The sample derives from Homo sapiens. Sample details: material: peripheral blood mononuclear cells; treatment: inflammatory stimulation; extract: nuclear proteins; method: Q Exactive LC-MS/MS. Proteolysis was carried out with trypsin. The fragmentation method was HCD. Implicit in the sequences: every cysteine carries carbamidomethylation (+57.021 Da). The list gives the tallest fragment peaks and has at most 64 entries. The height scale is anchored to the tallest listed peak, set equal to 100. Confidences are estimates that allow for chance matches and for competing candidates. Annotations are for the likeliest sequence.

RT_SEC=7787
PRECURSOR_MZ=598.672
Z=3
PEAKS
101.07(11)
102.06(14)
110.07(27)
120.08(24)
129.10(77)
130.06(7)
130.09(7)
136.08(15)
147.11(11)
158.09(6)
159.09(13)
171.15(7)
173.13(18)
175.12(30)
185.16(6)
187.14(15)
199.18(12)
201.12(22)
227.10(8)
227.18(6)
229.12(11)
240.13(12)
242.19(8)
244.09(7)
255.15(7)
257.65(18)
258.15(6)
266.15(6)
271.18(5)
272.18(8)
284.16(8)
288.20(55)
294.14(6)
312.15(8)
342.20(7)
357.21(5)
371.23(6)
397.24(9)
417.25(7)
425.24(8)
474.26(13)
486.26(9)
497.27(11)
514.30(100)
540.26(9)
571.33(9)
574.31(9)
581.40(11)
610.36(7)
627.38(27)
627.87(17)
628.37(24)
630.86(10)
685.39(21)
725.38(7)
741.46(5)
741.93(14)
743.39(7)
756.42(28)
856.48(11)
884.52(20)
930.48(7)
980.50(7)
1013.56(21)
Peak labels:
175.12: y1 +R
288.20: y2 +L
417.25: y3 +E
514.30: y4 +P
257.65: y4++
627.38: y5 +I
756.42: y6 +E
884.52: y7 +K
1013.56: y8 +E
571.33: y9++ +K
627.87: y10++ +L
685.39: y11++ +D
741.93: y12++ +I
312.15: b3 +(pyro)-QSI
425.24: b4 +I
540.26: b5 +D
158.09: y1-NH3
271.18: y2-NH3
497.27: y4-NH3
610.36: y5-NH3
294.14: b3-H2O
284.16: a3
397.24: a4
173.13: int. SI-CO
199.18: int. II-CO
201.12: int. SI
227.10: int. PE
227.18: int. II
229.12: int. ID
242.19: int. LK
342.20: int. IID
357.21: int. DLK
371.23: int. LKE
486.26: int. DLKE
101.07: immonium Q
102.06: immonium E
628.37: y10++ iso1
Best match: (pyro)-QSIIDLKEKEIPELR
Match confidence: very high
Also possible: nothing close
Mods: cyclisation to pyroglutamate on the N-terminus | Backbone bonds with an ion: 12 of 14 | Organism: Homo sapiens | Observed mass: 1792.994 Da | Order taken from the database: Q1-I3